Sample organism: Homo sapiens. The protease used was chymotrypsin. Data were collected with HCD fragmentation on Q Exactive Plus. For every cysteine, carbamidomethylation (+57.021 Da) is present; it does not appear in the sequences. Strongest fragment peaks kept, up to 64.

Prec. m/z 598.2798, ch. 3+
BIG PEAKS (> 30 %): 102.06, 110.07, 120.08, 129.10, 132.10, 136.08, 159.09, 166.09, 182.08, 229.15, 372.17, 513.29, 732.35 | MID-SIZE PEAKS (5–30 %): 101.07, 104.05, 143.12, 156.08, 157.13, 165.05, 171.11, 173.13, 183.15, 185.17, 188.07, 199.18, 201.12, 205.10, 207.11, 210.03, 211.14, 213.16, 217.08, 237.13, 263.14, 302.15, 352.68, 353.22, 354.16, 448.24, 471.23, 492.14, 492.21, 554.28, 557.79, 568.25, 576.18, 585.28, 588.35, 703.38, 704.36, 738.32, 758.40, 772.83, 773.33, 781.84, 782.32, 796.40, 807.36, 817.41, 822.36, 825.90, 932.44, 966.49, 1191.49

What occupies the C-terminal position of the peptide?
Leucine or isoleucine, symbol L/I.

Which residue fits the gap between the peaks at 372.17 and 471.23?
Gap of 99.06 observed, consistent with residue mass 99.07 for valine (V).

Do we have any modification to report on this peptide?
None to report.

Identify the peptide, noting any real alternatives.
SFHVNFEDNDNRSVL
Assignment confidence: 0.99
Not ruled out: none close

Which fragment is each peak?
102.06	Imm-E
110.07	Imm-H
120.08	Imm-F
132.10	y1
207.11	a2
213.16	y2-H2O
237.13	internal-HV
354.16	b3-H2O
372.17	b3
471.23	b4
568.25	b5-NH3
585.28	b5
588.35	y5
703.38	y6
732.35	b6
738.32	b12++
772.83	b13-H2O++
773.33	b13-NH3++
781.84	b13++
817.41	y7
822.36	b14-H2O++
932.44	y8

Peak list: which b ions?
b3, b4, b5, b6, b12 and b13.

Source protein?
Carbonic anhydrase 1 (CA1, P00915), residues 66 to 80.

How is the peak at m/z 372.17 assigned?
The ion observed at m/z 372.17 is b3. It represents the first 3 residues (SFH), charge 1+.